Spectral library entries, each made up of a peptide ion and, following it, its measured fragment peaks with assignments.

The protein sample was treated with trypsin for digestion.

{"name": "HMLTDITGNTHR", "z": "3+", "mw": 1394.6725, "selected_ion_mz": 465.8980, "productMz": [110.07, 129.10, 130.09, 142.12, 147.11, 157.13, 158.09, 159.08, 175.12, 185.16, 187.14, 193.11, 197.13, 201.12, 203.10, 207.12, 213.16, 214.57, 214.58, 215.14, 217.14, 241.11, 243.13, 245.13, 246.18, 267.12, 269.11, 292.65, 295.15, 312.18, 314.17, 330.17, 334.17, 343.17, 359.16, 364.18, 374.21, 382.19, 397.70, 406.70, 413.22, 461.21, 483.24, 487.30, 503.26, 510.24, 527.27, 566.28, 567.26, 580.25, 584.29, 598.26, 616.34, 667.32, 668.31, 683.35, 685.34, 687.38, 688.39, 711.35, 717.39, 798.42, 801.47, 830.47], "ab": [37, 19, 5, 2, 7, 6, 4, 4, 34, 44, 8, 27, 8, 6, 4, 5, 9, 7, 9, 19, 8, 7, 4, 4, 6, 4, 39, 9, 4, 9, 5, 4, 5, 10, 4, 17, 5, 15, 4, 5, 15, 4, 6, 11, 16, 4, 20, 4, 13, 11, 77, 100, 15, 4, 9, 7, 60, 15, 16, 17, 73, 5, 7, 5], "ion": ["H immonium", "", "", "", "", "", "y(1)-NH3", "internal-TG", "y(1)", "", "internal-LT-CO", "", "internal-LT-H2O", "", "", "y(3)^2+", "", "", "", "internal-LT", "internal-ML-CO", "a(2)", "", "internal-ML", "", "", "b(2)", "y(5)^2+", "y(2)-NH3", "y(2)", "", "internal-LTD", "y(6)-H2O^2+", "y(6)^2+", "", "b(3)-H2O", "", "b(3)", "b(7)-H2O^2+", "b(7)^2+", "y(3)", "internal-MLTD", "b(4)", "", "", "y(4)-NH3", "y(4)", "y(5)-H2O", "y(5)-NH3", "b(5)-H2O", "y(5)", "b(5)", "", "y(6)-H2O", "y(6)-NH3", "a(6)", "y(6)", "", "", "b(6)", "", "y(7)", "", ""]}
Estimated confidence: very high

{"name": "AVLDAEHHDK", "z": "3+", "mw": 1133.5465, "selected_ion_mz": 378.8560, "productMz": [110.07, 129.10, 130.09, 136.08, 143.12, 147.11, 171.11, 175.12, 183.11, 201.11, 201.12, 216.12, 216.14, 216.15, 216.16, 229.12, 253.09, 262.14, 338.18, 366.20, 368.67, 399.20, 426.19, 482.73, 536.26, 590.23, 607.05, 665.30, 682.36, 736.34, 851.36], "ab": [50, 41, 21, 20, 100, 6, 23, 22, 19, 6, 10, 15, 23, 24, 6, 21, 11, 8, 8, 10, 20, 25, 21, 18, 22, 7, 7, 6, 7, 20, 34], "ion": ["H immonium", "y(1)-H2O", "y(1)-NH3", "", "a(2)", "y(1)", "b(2)", "", "", "", "internal-LD-CO", "", "", "", "", "internal-LD", "internal-HD", "y(2)", "", "", "y(6)^2+", "y(3)", "y(7)^2+", "y(8)^2+", "y(4)", "", "", "y(5)", "", "y(6)", "y(7)"]}
Estimated confidence: very high

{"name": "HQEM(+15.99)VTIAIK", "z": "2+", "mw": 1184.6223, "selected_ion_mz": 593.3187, "productMz": [110.07, 120.08, 129.10, 130.09, 136.08, 147.11, 155.09, 173.13, 175.12, 185.13, 199.18, 201.12, 214.74, 214.75, 218.15, 219.15, 228.17, 239.09, 246.18, 247.14, 249.10, 249.16, 256.17, 260.20, 266.12, 277.15, 285.01, 299.06, 303.17, 317.22, 331.23, 334.18, 348.19, 355.07, 362.66, 371.66, 383.28, 393.25, 395.17, 419.00, 419.26, 447.26, 542.20, 561.32, 641.27, 652.33, 682.41, 724.31, 742.32, 753.48, 781.48, 804.42, 818.42, 855.40, 856.51, 862.44, 868.51, 926.44, 941.56, 951.55, 969.55, 984.57, 1012.59, 1040.59], "ab": [41, 24, 49, 39, 9, 71, 8, 23, 9, 3, 3, 41, 13, 13, 9, 13, 3, 11, 42, 8, 7, 4, 3, 19, 15, 7, 24, 10, 14, 10, 9, 16, 100, 56, 13, 9, 7, 50, 3, 3, 9, 8, 3, 13, 7, 4, 16, 10, 10, 10, 8, 3, 3, 8, 6, 10, 4, 15, 9, 3, 4, 3, 9, 4], "ion": ["H immonium", "", "y(1)-H2O", "y(1)-NH3", "", "y(1)", "", "", "", "", "", "", "", "", "", "", "", "", "", "", "b(2)-NH3", "", "", "y(2)", "b(2)", "", "", "", "", "", "y(3)", "", "", "", "b(6)-H2O^2+", "b(6)^2+", "", "", "b(3)", "", "", "", "b(4)", "prec-CH4SO^2+", "b(5)", "", "", "b(6)-H2O", "b(6)", "", "", "", "", "b(7)", "y(8)-CH4SO", "b(8)-CH4SO", "", "b(8)", "", "", "", "y(9)-CH4SO", "", ""]}
Estimated confidence: very high

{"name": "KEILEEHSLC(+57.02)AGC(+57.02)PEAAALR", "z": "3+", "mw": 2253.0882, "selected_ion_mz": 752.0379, "productMz": [110.07, 129.10, 136.08, 147.11, 173.13, 175.12, 200.14, 202.08, 237.12, 240.13, 258.14, 282.14, 297.16, 315.17, 339.16, 343.16, 356.19, 364.21, 370.17, 400.25, 439.23, 467.22, 474.74, 483.75, 501.31, 524.24, 524.28, 542.26, 545.30, 550.26, 568.27, 595.28, 611.31, 620.30, 621.30, 622.28, 630.36, 632.34, 637.33, 639.31, 646.30, 655.34, 706.39, 707.37, 724.40, 727.41, 734.38, 735.37, 761.38, 778.38, 809.43, 874.46, 887.44, 944.46, 961.49, 993.48, 1015.50, 1076.52, 1079.56, 1175.53, 1189.60, 1240.55, 1303.65, 1375.65], "ab": [4, 11, 3, 1, 2, 6, 4, 1, 5, 2, 1, 8, 3, 6, 6, 2, 4, 4, 2, 2, 2, 24, 2, 2, 1, 2, 2, 4, 1, 7, 14, 6, 14, 3, 27, 4, 2, 5, 2, 100, 6, 5, 5, 2, 81, 20, 17, 8, 10, 4, 2, 4, 3, 6, 7, 1, 5, 17, 1, 4, 2, 4, 2, 2], "ion": ["H immonium", "", "", "", "", "y(1)", "", "", "", "b(2)-H2O", "b(2)", "", "", "", "", "internal-EAAA", "", "y(7)^2+", "", "", "", "internal-EHSL", "b(8)-H2O^2+", "b(8)^2+", "y(5)", "", "", "", "", "", "", "", "", "b(10)^2+", "", "", "y(6)", "", "", "", "", "", "", "", "", "y(7)", "", "", "", "", "", "", "y(8)", "y(9)", "", "", "y(10)", "", "b(9)", "y(11)", "", "", "", "y(13)"]}
Estimated confidence: high
Alternative assignments: KELLEEHSLC(+57.02)AGC(+57.02)PEAAALR - very low